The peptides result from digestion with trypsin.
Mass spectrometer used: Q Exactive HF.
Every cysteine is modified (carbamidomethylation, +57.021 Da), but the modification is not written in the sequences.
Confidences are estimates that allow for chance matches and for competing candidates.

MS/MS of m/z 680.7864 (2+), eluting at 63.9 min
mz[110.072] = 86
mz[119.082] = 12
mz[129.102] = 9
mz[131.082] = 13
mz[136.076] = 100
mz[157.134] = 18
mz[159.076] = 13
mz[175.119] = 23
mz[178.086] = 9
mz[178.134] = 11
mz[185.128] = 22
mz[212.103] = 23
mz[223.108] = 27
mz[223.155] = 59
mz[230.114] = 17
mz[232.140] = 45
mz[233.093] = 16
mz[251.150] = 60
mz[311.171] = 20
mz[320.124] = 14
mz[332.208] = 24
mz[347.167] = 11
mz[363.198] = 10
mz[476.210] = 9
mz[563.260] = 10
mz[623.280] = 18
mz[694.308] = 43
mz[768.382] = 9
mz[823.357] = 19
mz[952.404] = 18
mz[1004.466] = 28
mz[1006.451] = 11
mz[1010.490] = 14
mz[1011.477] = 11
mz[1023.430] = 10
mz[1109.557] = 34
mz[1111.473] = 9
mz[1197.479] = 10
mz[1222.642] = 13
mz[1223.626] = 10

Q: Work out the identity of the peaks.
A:
  175.119 y1 +R
  232.140 y2 +G
  347.167 y3 +D
  476.210 y4 +E
  623.280 y5 +F
  694.308 y6 +A
  823.357 y7 +E
  952.404 y8 +E
  1023.430 y9 +A
  233.093 b2-H2O
  320.124 b3-H2O
  223.108 a2
  136.076 Imm-Y

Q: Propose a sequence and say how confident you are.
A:
1. YSSAEEAFEDGR (confidence 0.99)
Looks chimeric with: HLVNQYLESTR (2+, m/z 680.35): b2 251.150, y3 363.198, y8 1010.490, y9 1109.557, y10 1222.642